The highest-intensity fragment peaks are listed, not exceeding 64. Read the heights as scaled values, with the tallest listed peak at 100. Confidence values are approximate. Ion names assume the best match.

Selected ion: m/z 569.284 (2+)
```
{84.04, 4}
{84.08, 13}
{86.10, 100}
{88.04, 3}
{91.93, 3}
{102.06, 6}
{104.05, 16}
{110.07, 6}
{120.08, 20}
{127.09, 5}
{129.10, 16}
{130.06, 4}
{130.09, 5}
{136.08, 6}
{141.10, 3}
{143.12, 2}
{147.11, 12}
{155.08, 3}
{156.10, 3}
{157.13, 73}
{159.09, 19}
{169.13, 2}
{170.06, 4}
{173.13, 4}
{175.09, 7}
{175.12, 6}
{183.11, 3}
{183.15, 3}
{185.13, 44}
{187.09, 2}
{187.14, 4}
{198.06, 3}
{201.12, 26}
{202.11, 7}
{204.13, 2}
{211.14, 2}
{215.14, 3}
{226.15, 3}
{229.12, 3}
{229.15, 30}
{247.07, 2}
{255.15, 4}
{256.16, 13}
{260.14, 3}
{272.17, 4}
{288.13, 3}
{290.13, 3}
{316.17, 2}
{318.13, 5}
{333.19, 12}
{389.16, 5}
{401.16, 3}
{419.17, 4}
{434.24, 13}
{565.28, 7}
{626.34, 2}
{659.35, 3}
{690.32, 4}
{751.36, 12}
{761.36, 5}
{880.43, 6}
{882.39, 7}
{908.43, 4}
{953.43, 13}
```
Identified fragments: 84.08: K-NH3 immonium; 86.10: L/I immonium; 104.05: M immonium; 129.10: y1-H2O; 130.09: y1-NH3; 147.11: y1; 157.13: a2; 159.09: W immonium; 185.13: b2; 256.16: b3; 260.14: int(TW-CO); 288.13: int(TW); 290.13: int(MW-CO); 316.17: y2-NH3; 318.13: int(MW); 333.19: y2; 389.16: int(AMW); 401.16: int(WMT-H2O); 419.17: int(WMT); 434.24: y3; 565.28: y4; 751.36: y5; 882.39: y6; 953.43: y7
Putative IDs: {"ALAMWMTWK": 0.99}
Mods: none
Molecular formula: C54H80N12O11S2
Calculated mass: 1136.5511 Da
Intensity explained: 65%
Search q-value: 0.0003
Taxon: Thermoclostridium stercorarium
Measured neutral mass: 1136.553 Da
Residues the ladder does not order: A1-L2

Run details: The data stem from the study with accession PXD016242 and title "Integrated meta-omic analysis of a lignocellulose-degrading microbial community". Sample details: organism: SEM1b microbial consortium (Ruminiclostridium thermocellum, Coprothermobacter proteolyticus, Methanothermobacter thermautotrophicus and others); material: cells from culture; medium: spruce cellulose medium; time: 18 h. The digesting enzyme was trypsin. Peptides were fragmented with HCD and the spectra were recorded on Q Exactive.